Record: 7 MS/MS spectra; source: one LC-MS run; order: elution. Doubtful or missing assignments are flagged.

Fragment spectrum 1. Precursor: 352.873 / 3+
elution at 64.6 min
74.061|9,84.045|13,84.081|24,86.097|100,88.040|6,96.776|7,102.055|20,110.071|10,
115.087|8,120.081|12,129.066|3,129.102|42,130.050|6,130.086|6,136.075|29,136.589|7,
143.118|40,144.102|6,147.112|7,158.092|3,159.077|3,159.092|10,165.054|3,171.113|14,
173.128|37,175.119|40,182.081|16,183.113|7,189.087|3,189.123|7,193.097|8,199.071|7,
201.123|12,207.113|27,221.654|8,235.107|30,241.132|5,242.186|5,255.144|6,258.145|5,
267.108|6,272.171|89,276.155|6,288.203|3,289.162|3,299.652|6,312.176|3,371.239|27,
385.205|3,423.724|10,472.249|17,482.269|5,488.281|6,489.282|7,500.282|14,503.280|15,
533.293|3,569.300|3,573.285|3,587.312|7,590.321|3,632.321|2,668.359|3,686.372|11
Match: LKEVSEVPR - 0.98
Modified residues: none | Backbone bonds with an ion: 6 of 8
Ion assignments:
175.119 → y1
272.171 → y2
136.589 → y2²⁺
371.239 → y3
500.282 → y4
587.312 → y5
242.186 → b2
686.372 → b6
158.092 → y1-NH3
255.144 → y2-NH3
482.269 → y4-H2O
569.300 → y5-H2O
668.359 → b6-H2O
84.045 → immonium E-H2O
84.081 → immonium K-NH3
86.097 → immonium L/I
102.055 → immonium E

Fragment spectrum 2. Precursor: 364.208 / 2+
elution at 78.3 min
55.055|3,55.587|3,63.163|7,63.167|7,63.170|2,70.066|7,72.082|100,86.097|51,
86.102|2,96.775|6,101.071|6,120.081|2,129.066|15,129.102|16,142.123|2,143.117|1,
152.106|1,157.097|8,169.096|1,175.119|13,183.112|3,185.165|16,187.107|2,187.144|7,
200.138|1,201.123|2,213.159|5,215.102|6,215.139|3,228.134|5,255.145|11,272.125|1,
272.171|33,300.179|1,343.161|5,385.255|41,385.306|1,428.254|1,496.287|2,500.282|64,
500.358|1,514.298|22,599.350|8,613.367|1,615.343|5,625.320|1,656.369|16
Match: AGVDLPR - 0.50 or AGVDIPR - 0.50
Ion assignments for the first candidate:
175.119 → y1
272.171 → y2
385.255 → y3
500.282 → y4
599.350 → y5
300.179 → y5²⁺
656.369 → y6
129.066 → b2
228.134 → b3
343.161 → b4
255.145 → y2-NH3
101.071 → a2
200.138 → a3
129.102 → internal GV-CO
157.097 → internal GV
187.107 → internal VD-CO
215.102 → internal VD
272.125 → internal GVD
70.066 → immonium P
72.082 → immonium V
86.097 → immonium L/I

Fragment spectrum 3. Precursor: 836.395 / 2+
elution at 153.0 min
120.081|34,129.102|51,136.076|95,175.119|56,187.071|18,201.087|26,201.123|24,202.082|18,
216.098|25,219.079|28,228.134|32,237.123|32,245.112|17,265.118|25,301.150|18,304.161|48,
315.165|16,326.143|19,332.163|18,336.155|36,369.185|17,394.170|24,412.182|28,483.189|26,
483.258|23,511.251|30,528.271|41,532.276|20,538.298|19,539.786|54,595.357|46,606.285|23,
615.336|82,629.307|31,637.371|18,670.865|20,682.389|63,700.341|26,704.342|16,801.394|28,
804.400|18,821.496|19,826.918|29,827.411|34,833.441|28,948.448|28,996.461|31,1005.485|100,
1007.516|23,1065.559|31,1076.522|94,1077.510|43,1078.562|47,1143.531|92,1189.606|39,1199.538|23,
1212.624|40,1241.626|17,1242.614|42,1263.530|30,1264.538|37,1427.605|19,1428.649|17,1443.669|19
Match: TYAM[+15.9949]LAGDTSILDER - 0.99
Modified residues: oxidation on M4 | Backbone bonds with an ion: 9 of 14
Ion assignments:
175.119 → y1
304.161 → y2
532.276 → y4
833.441 → y7
1005.485 → y9
1076.522 → y10
1189.606 → y11
704.342 → y13²⁺
265.118 → b2
336.155 → b3
483.189 → b4
237.123 → a2
804.400 → p-CH4SO²⁺
332.163 → internal AM[+15.9949]L
136.076 → immonium Y

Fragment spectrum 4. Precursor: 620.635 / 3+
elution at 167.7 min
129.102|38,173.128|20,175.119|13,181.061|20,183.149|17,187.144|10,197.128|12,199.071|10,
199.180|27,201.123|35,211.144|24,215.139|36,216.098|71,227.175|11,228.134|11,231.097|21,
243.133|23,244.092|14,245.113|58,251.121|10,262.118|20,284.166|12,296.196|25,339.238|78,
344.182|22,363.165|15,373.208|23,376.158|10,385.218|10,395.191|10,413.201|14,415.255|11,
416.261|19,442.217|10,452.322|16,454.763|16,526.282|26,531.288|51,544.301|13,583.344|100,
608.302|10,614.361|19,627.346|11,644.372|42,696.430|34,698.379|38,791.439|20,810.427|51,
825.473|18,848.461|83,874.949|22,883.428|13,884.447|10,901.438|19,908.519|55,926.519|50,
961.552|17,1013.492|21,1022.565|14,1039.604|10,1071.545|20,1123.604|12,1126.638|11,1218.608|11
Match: SQFMDQTNPLAELTHK - 0.99
Modified residues: none | Backbone bonds with an ion: 8 of 15
Ion assignments:
385.218 → y3
627.346 → y5
698.379 → y6
908.519 → y8
454.763 → y8²⁺
1022.565 → y9
1123.604 → y10
216.098 → b2
363.165 → b3
129.102 → y1-H2O
199.071 → b2-NH3

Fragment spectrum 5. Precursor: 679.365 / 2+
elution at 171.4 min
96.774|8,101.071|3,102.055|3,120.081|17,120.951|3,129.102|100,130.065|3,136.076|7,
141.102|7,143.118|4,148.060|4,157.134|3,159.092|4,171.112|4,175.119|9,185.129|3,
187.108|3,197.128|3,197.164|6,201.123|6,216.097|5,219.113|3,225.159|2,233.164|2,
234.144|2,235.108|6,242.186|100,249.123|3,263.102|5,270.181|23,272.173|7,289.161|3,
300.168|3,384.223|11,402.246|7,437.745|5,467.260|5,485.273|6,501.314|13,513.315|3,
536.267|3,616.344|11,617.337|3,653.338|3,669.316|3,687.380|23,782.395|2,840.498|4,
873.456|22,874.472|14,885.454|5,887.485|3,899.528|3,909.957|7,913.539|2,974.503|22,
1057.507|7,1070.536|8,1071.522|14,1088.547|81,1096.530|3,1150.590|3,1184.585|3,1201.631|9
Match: [+57.0215]-VINTWADVLNR - 0.40 or [+57.0215]-VLNTWADVLNR - 0.40
Ion assignments for the first candidate:
175.119 → y1
289.161 → y2
402.246 → y3
501.314 → y4
616.344 → y5
687.380 → y6
873.456 → y7
974.503 → y8
1088.547 → y9
1201.631 → y10
270.181 → b2
384.223 → b3
485.273 → b4
1070.536 → y9-H2O
1071.522 → y9-NH3
536.267 → y9-NH3²⁺
467.260 → b4-H2O
653.338 → b5-H2O
129.102 → a1
242.186 → a2
216.097 → internal NT
159.092 → immonium W

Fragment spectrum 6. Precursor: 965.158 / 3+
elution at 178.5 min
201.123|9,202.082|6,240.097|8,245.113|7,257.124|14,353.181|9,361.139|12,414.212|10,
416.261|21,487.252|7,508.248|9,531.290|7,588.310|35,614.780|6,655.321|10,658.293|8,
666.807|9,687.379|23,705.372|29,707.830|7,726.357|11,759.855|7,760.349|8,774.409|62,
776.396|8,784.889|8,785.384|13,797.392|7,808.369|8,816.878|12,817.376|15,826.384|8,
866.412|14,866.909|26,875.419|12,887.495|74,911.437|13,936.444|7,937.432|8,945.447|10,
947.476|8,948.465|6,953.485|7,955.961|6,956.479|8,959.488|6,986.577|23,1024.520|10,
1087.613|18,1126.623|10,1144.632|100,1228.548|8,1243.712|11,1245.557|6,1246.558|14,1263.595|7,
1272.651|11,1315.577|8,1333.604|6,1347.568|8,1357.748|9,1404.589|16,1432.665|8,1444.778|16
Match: QQIEDYDK[+57.0215]SVSVSNVGSVLTVGDGIAR - 0.15 or QQIEDYD[+57.0215]KSVSVSNVGSVLTVGDGIAR - 0.10 or QQIED[+57.0215]YDKSVSVSNVGSVLTVGDGIAR - 0.10
Ion assignments for the first candidate:
416.261 → y4
531.290 → y5
588.310 → y6
687.379 → y7
1087.613 → y11
1144.632 → y12
1243.712 → y13
1357.748 → y14
1444.778 → y15
257.124 → b2
1263.595 → b10
875.419 → b15²⁺
1126.623 → y12-H2O
240.097 → b2-NH3
353.181 → b3-NH3
1246.558 → b10-NH3
1333.604 → b11-NH3
666.807 → b11-H2O²⁺
1432.665 → b12-NH3
759.855 → b13-H2O²⁺
760.349 → b13-NH3²⁺
816.878 → b14-H2O²⁺
817.376 → b14-NH3²⁺
866.412 → b15-H2O²⁺
866.909 → b15-NH3²⁺
959.488 → p-NH3³⁺
201.123 → internal TV
202.082 → internal SN
487.252 → internal DK[+57.0215]SV

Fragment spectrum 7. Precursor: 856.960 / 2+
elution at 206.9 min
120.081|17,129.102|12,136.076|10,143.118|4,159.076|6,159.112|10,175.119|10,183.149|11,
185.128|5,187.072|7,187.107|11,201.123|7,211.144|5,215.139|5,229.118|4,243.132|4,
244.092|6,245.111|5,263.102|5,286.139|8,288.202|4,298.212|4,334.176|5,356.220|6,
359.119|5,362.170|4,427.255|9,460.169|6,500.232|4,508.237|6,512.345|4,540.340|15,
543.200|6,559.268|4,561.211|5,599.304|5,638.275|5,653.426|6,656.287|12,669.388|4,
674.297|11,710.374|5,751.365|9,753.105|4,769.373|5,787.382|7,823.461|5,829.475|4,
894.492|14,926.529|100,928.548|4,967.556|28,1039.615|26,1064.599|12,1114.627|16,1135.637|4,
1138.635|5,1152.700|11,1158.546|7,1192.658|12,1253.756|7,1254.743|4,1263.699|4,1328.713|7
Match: DAGDTTLLPGELIELR - 0.99
Modified residues: none | Backbone bonds with an ion: 10 of 15
Ion assignments:
175.119 → y1
288.202 → y2
829.475 → y7
926.529 → y8
1039.615 → y9
1152.700 → y10
1253.756 → y11
187.072 → b2
244.092 → b3
359.119 → b4
460.169 → b5
561.211 → b6
674.297 → b7
787.382 → b8
669.388 → y12-NH3²⁺
543.200 → b6-H2O
656.287 → b7-H2O
769.373 → b8-H2O
159.076 → a2
183.149 → internal LP-CO
211.144 → internal LP
215.139 → internal TL
243.132 → internal EL
356.220 → internal ELI

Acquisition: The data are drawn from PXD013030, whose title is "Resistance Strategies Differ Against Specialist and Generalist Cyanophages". The sample: organism: Synechococcus; treatment: cyanophage infection. Digestion enzyme: trypsin. Note that the data were acquired on Q Exactive with HCD fragmentation.